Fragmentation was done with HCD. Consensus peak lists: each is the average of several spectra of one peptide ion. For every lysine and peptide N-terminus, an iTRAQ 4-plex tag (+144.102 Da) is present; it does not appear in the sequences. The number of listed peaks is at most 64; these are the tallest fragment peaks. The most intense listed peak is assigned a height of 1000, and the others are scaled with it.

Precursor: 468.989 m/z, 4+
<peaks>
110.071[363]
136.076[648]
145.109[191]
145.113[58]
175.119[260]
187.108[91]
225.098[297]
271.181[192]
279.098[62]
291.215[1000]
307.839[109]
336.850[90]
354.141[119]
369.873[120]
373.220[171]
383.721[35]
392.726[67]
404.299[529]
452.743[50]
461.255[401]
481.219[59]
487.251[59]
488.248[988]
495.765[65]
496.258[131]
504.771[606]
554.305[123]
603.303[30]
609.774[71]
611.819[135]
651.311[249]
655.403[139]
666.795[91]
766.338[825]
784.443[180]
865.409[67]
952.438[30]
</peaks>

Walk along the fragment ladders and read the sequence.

For the precursor at m/z 468.989 in charge state 4+, the neutral mass is 1871.927 Da.

y ladder, starting at 19.018 for water plus a proton, read from the C-terminus:
y1 291.215: +272.197 = K(+144.10)
y2 404.299: +113.084 = L/I
y4 655.403: +251.104 = a gap (could be H + N, in either order)
y5 784.443: +129.040 = E
Delta mass, final y ion to intact peptide (MH+): 1088.49 = residues left unassigned

b-ion ladder, read starting at the N-terminus, from a single proton (1.007):
b2 373.220: +372.213 = a gap (could be D + L/I, or E + V, or M + P, after taking off the terminal +144.10, in either order)
b3 488.248: +115.028 = D
b4 651.311: +163.063 = Y
b5 766.338: +115.027 = D
b6 865.409: +99.071 = V
b7 952.438: +87.029 = S

Given the precursor mass, the b ion at 952.438 and the y ion at 784.443 break bonds that are 137.06 apart: H

Together the steps give (372.213 Da)DYDVSHE(251.104 Da)LK, with each open stretch written as its mass. Read L as L or I.

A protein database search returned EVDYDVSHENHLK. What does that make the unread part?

[+144.1021]-EV accounts for the 372.213 gap (calc. 372.213).
NH accounts for the 251.104 gap (calc. 251.102).
Calculated mass 1871.926 Da; observed 1871.927 Da.

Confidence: 99%
Assignments: imm. H at 110.071; imm. Y at 136.076; whole tag at 145.109; int(VS) at 187.108; int(SH) at 225.098; y3 2+ at 271.181; int(DY) at 279.098; y1 at 291.215; y6 3+ at 307.839; y7 3+ at 336.850; int(SHE) at 354.141; y8 3+ at 369.873; b2 at 373.220; y5-H2O 2+ at 383.721; y5 2+ at 392.726; y2 at 404.299; y6-NH3 2+ at 452.743; y6 2+ at 461.255; b3 at 488.248; y7-H2O 2+ at 495.765; y7-NH3 2+ at 496.258; y7 2+ at 504.771; y8 2+ at 554.305; y9-NH3 2+ at 603.303; b9 2+ at 609.774; y9 2+ at 611.819; b4 at 651.311; y4 at 655.403; b10 2+ at 666.795; b5 at 766.338; y5 at 784.443; b6 at 865.409; b7 at 952.438